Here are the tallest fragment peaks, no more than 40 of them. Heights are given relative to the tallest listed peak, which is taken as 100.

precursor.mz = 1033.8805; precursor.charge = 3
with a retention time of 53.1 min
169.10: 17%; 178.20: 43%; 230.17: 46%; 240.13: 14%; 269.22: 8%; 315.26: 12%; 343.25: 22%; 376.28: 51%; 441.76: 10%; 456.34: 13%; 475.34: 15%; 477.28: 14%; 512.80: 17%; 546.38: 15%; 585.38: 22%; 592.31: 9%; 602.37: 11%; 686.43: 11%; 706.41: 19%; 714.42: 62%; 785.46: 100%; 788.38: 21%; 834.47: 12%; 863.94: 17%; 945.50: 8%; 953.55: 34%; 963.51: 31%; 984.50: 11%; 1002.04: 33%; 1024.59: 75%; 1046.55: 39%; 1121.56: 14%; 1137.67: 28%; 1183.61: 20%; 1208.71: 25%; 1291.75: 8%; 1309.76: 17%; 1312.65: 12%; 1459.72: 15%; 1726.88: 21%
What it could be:
1. [+229.1629]-IIEEAPAAIATPAVFEHM[+15.9949]EQC[+57.0215]AVK[+229.1629] (prob. 99%)
Calculated monoisotopic mass: 3098.6186 Da; Precursor mass error: +0.3 ppm; Explained intensity: 79%
Fragment assignments: 785.46 = b5, 1024.59 = b8, 714.42 = b4, 376.28 = y1, 230.17 = intact tag, 1046.55 = y7-CH4SO, 953.55 = b7, 963.51 = y6, 1137.67 = b9, 1208.71 = b10, 585.38 = b3, 343.25 = b1, 1726.88 = y13-CH4SO, 1183.61 = y8-CH4SO, 706.41 = y4, 1309.76 = b11, 169.10 = AP internal, 475.34 = y2, 1459.72 = y10-CH4SO, 546.38 = y3, 240.13 = APA internal, 456.34 = b2, 315.26 = a1, 834.47 = y5, 1312.65 = y9-CH4SO, 686.43 = a4, 945.50 = y6-H2O, 1291.75 = b11-H2O

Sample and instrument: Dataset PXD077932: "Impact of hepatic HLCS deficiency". Sample origin: Mus musculus. The sample: run type: fraction series; material: liver; genotype: Hlcs floxed; time: 24 h fasted; tmt mix: eGFP-injected control and iCre-injected Hlcs liver knockout; fraction: 1. The proteins had been digested by trypsin. Recorded with HCD fragmentation (instrument: Orbitrap Fusion Lumos).